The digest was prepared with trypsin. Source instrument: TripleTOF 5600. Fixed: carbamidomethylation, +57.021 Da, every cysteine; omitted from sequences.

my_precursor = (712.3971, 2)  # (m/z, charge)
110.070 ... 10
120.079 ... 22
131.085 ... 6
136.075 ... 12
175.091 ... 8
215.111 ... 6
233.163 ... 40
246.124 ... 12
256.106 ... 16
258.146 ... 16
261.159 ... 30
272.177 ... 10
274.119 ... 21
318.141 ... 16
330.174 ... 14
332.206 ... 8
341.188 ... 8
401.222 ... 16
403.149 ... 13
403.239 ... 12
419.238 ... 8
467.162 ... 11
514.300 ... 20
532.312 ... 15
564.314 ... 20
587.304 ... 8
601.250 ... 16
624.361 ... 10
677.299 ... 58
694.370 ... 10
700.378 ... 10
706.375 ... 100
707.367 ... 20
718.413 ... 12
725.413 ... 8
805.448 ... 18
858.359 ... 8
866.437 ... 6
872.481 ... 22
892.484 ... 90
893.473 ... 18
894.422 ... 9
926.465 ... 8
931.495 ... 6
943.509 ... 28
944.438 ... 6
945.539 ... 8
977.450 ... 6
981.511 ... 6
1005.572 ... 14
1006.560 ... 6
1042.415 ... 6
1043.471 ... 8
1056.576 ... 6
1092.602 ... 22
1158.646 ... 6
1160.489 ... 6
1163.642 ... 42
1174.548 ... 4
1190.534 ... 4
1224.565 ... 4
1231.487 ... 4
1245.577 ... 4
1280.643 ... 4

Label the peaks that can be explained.
- F immonium, 120.079
- Y immonium, 136.075
- a2+, 233.163
- y2-H2O+, 258.146
- b2+, 261.159
- b4-H2O+, 401.222
- b5-H2O+, 514.300
- b5+, 532.312
- y6+, 706.375
- b7+, 718.413
- y7+, 805.448
- b9+, 872.481
- y8+, 892.484
- y9+, 1005.572
- y10+, 1092.602
- y11+, 1163.642

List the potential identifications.
FLASISVPGYIEK
Assignment confidence: high
Alternative assignments: none

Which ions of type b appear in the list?
b2, b5, b7 and b9.

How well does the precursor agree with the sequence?
m/z calculated: 712.3952. Resulting error: +2.7 ppm.

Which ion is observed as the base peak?
That peak, m/z 706.375, is y6+: the last 6 residues (PGYIEK), charge 1+.

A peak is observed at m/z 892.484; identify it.
The ion observed at m/z 892.484 is y8+. It represents the last 8 residues (SVPGYIEK), charge 1+.